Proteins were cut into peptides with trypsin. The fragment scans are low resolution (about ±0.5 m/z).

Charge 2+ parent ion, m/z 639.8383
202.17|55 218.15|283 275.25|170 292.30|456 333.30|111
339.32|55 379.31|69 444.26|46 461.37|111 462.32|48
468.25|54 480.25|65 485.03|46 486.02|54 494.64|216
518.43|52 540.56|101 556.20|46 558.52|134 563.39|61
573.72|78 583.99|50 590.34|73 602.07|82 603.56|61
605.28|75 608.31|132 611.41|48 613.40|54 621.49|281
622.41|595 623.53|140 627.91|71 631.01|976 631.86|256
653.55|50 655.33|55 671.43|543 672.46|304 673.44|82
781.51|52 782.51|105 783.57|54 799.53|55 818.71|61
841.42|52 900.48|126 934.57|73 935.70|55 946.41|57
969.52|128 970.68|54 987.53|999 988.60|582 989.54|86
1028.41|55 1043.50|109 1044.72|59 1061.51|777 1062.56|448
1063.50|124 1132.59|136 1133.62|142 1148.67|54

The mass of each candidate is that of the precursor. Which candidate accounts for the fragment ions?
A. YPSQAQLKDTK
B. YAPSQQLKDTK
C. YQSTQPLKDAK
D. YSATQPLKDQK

Choice C (YQSTQPLKDAK). Matched ions (b and y): 2 for A, 3 for B, 17 for C and 6 for D.

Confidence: 99%
Peaks accounted for: 218.15 -> y2; 275.25 -> b2-NH3; 292.30 -> b2; 333.30 -> y3; 379.31 -> b3; 444.26 -> y4-NH3; 461.37 -> y4; 480.25 -> b4; 494.64 -> y9 2+; 558.52 -> y10 2+; 590.34 -> b5-H2O; 608.31 -> b5; 631.01 -> parent-H2O 2+; 653.55 -> y6-H2O; 671.43 -> y6; 672.46 -> y6 M+1; 781.51 -> y7-H2O; 782.51 -> y7-NH3; 783.57 -> y7-NH3 M+1; 799.53 -> y7; 900.48 -> y8; 946.41 -> b8; 969.52 -> y9-H2O; 970.68 -> y9-H2O M+1; 987.53 -> y9; 988.60 -> y9 M+1; 1043.50 -> b9-H2O; 1061.51 -> b9; 1062.56 -> b9 M+1; 1132.59 -> b10